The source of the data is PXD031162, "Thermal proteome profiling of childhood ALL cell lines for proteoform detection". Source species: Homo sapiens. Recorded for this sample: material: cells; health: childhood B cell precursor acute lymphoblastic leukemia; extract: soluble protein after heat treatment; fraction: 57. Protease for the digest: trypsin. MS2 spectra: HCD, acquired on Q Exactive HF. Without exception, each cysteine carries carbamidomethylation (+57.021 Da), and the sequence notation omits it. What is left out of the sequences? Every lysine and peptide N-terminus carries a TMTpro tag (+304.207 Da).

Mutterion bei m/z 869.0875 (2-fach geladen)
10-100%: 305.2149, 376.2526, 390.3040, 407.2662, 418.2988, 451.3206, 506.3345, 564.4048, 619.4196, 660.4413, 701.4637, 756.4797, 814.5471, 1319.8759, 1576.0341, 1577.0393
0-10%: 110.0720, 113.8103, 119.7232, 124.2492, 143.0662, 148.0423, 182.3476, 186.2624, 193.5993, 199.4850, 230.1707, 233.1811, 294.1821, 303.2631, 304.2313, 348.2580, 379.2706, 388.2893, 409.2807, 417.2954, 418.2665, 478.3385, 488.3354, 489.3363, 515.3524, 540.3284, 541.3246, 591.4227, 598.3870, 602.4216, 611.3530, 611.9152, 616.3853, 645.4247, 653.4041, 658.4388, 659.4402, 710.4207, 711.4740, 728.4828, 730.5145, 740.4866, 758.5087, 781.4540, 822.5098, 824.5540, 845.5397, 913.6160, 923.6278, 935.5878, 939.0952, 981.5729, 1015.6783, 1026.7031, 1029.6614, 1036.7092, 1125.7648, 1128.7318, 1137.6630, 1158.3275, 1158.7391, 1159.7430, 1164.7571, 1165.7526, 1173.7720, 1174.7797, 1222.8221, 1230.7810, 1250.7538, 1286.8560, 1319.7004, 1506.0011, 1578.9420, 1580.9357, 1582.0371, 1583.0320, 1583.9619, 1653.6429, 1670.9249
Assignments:
451.32 y(1)
564.40 y(2)
701.46 y(3)
814.55 y(4)
913.62 y(5)
1026.70 y(6)
1125.76 y(7)
1222.82 y(8)
611.92 y(8)(2+)
1319.88 y(9)
660.44 y(9)(2+)
418.30 b(1)
515.35 b(2)
711.47 b(4)
824.55 b(5)
923.63 b(6)
1036.71 b(7)
1173.77 b(8)
1286.86 b(9)
390.30 a(1)
294.18 internal-PPV
407.27 internal-PPVL
409.28 internal-PVLV
506.33 internal-PPVLV
619.42 internal-PPVLVL
110.07 imm(H)
305.21 cleaved tag
1174.78 b(8) 13C
Proposed peptide: LPPVLVLHLK
Match confidence: very high, 99%
PTMs: only the fixed ones
Chemical formula: C72[13C]14H147N15[15N]4O17
Monoisotopic mass: 1736.1573 Da
Explained intensity: 63%
Backbone bonds with an ion: 9 of 9
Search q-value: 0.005
Protein match: Ubiquitin carboxyl-terminal hydrolase 10 (USP10, Q14694)
Position in protein: 678-687
Species: Homo sapiens
Precursor neutral mass: 1736.160 Da
Residues whose order the peaks leave open: none